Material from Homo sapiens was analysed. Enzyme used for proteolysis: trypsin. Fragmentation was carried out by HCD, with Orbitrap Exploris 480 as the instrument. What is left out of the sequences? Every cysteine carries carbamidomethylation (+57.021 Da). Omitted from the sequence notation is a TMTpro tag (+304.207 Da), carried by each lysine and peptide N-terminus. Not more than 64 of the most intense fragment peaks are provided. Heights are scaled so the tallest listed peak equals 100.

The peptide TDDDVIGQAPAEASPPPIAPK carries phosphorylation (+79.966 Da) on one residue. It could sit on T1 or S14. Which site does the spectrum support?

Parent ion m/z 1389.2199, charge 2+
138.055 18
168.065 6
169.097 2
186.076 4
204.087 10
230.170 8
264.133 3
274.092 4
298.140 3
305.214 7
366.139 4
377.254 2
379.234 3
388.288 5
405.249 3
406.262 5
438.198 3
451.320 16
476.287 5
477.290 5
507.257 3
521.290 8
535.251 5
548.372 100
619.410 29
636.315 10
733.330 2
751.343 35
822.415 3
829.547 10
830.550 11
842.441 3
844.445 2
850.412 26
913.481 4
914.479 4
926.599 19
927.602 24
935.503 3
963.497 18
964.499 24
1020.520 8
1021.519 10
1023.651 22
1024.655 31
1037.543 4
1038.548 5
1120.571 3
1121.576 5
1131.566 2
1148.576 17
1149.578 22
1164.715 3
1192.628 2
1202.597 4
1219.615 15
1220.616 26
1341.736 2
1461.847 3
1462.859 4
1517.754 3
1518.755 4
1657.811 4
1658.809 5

The modification sits at S14, so the peptide is TDDDVIGQAPAEAS(ph)PPPIAPK. Ion evidence (b4 at 751.343, b5 at 850.412 and b6 at 963.497) fits S14, not T1.

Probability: 0.99
Annotation:
- 169.097: AP internal
- 298.140: PAE internal
- 305.214: intact tag
- 379.234: PPIA internal
- 405.249: PPPI internal
- 406.262: b1
- 451.320: y1
- 476.287: PPPIA internal
- 521.290: b2
- 548.372: y2
- 619.410: y3
- 636.315: b3
- 733.330: b4-H2O
- 751.343: b4
- 822.415: a5
- 829.547: y5
- 850.412: b5
- 926.599: y6
- 935.503: a6
- 963.497: b6
- 1020.520: b7
- 1023.651: y7
- 1120.571: y19-NH3(2+)
- 1148.576: b8
- 1149.578: b8 iso1
- 1202.597: b9-NH3
- 1219.615: b9